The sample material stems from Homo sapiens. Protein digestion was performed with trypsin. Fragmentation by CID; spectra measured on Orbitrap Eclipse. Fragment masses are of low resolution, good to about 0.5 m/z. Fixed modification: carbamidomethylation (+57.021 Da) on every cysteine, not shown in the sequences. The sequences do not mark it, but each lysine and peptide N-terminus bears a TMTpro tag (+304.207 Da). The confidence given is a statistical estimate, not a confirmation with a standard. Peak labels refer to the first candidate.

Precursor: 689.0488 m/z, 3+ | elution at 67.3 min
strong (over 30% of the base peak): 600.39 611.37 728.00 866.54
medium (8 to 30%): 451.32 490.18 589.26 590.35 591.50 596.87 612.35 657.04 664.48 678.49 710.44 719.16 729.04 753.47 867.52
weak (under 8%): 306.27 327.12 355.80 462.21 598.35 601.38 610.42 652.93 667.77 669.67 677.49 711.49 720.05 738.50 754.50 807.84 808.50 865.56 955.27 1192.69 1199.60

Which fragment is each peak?
451.32 is y1 +K; 611.37 is y2 +C; 306.27 is y2++; 710.44 is y3 +V; 355.80 is y3++; 1199.60 is y7; 600.39 is y7++; 657.04 is y8++ +L; 738.50 is y9++ +Y; 753.47 is b4; 866.54 is b5 +L; 1192.69 is b8 +PND; 596.87 is b8++; 678.49 is b9++ +Y; 728.00 is b10++ +V; 807.84 is b11++ +C; 719.16 is b10-H2O++; 612.35 is y2 isotope; 711.49 is y3 isotope; 754.50 is b4 isotope; 867.52 is b5 isotope

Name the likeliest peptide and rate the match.
SVVYLPNDYVCK
Reliability: 99%

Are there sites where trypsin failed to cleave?
No missed sites.

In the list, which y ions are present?
y1, y2, y3, y7, y8 and y9.

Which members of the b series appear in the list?
b4, b5, b8, b9, b10 and b11.